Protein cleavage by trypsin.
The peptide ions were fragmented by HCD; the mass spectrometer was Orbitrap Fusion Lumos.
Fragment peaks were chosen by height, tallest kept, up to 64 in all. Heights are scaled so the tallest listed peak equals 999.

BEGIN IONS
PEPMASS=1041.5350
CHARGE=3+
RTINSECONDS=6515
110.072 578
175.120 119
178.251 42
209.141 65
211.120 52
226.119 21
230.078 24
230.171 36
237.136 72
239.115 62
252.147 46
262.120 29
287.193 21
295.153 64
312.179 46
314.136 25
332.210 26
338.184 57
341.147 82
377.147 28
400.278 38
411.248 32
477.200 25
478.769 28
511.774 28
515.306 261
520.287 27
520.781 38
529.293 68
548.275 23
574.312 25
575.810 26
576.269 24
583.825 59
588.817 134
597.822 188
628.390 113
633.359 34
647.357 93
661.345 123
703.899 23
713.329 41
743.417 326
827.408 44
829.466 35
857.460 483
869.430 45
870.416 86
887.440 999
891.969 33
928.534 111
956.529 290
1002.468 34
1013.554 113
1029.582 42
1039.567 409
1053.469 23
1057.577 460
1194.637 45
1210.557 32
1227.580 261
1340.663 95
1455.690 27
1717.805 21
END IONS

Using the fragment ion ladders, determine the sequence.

From precursor m/z 1041.5350 and charge 3+, the neutral mass comes to 3121.583 Da.

y series (read from the C-terminus; start 19.018, water plus a proton):
y1 175.120: +156.102 = R
y2 312.179: +137.059 = H
y3 411.248: +99.069 = V
y4 574.312: +163.064 = Y
y5 661.345: +87.033 = S
y7 887.440: +226.095 = a gap that could be E + P
y8 1002.468: +115.028 = D
y10 1227.580: +225.112 = a gap that could be P + Q
y11 1340.663: +113.083 = L/I
y12 1455.690: +115.027 = D
Step from the last y ion to MH+: 1666.90 = an open gap

Beginning at a proton (1.007), read the b ions from the N-terminus:
b1 287.193: +286.186 = G with the terminal +229.16
b2 400.278: +113.085 = L/I
b3 515.306: +115.028 = D
b4 628.390: +113.084 = L/I
b5 743.417: +115.027 = D
b6 857.460: +114.043 = N
b7 956.529: +99.069 = V
b8 1057.577: +101.048 = T
b9 1194.637: +137.060 = H

Across the two ladders, b 1194.637 to the complement of y 1455.690: 473.27 = an open gap

These singly charged ions give only part of the sequence: (+229.16)-GLDLDNVTH{473.27}DL{225.112}D{226.095}SYVHR. L stands for leucine or isoleucine, which have the same mass.

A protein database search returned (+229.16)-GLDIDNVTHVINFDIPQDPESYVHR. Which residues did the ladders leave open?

VINF weighs 473.264, for the gap of 473.27.
PQ weighs 225.111, for the gap of 225.112.
PE weighs 226.095, for the gap of 226.095.
Total: 3121.567 Da calculated, 3121.583 Da from the precursor.

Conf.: confident, 99%
Fragment ions:
imm H: 110.072
y1: 175.120
HV-CO internal: 209.141
TH-CO internal: 211.120
PQ internal: 226.119
DN internal: 230.078
whole tag: 230.171
HV internal: 237.136
TH internal: 239.115
NF internal: 262.120
b1: 287.193
y2-NH3: 295.153
y2: 312.179
PES internal: 314.136
VTH internal: 338.184
PQD internal: 341.147
NFD internal: 377.147
b2: 400.278
y3: 411.248
PESY internal: 477.200
b3: 515.306
y4: 574.312
PESYV internal: 576.269
b9-H2O++: 588.817
b9++: 597.822
b4: 628.390
b10++: 647.357
y5: 661.345
b11++: 703.899
PESYVH internal: 713.329
b5: 743.417
a6: 829.466
b6: 857.460
y7-H2O: 869.430
y7-NH3: 870.416
y7: 887.440
b14++: 891.969
a7: 928.534
b7: 956.529
y8: 1002.468
a8: 1029.582
b8-H2O: 1039.567
b8: 1057.577
b9: 1194.637
y10-NH3: 1210.557
y10: 1227.580
y11: 1340.663
y12: 1455.690